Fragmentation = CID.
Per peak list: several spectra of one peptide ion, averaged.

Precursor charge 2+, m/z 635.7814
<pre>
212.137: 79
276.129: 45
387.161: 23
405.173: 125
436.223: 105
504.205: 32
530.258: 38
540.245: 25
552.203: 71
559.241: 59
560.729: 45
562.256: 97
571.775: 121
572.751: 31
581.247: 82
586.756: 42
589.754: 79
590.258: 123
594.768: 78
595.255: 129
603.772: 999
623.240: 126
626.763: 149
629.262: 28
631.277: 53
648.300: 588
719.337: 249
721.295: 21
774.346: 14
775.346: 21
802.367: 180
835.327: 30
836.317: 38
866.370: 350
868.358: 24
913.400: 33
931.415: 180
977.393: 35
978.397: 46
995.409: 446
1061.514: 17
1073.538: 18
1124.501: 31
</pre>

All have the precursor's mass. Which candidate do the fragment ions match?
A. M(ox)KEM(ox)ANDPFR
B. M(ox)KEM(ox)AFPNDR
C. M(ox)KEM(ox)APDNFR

C, M(ox)KEM(ox)APDNFR. Ion matches (b and y): 9 for A, 9 for B and 11 for C.

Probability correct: 99%
Fragment matches:
436.223  y3
648.300  y5
719.337  y6
866.370  y7
995.409  y8
562.256  y9^2
276.129  b2
405.173  b3
552.203  b4
623.240  b5
835.327  b7
631.277  y5-17
802.367  y7-64
931.415  y8-64
977.393  y8-18
530.258  y9-64^2
212.137  b2-64
387.161  b3-18
559.241  b5-64
595.255  a5
603.772  precursor-64^2
626.763  precursor-18^2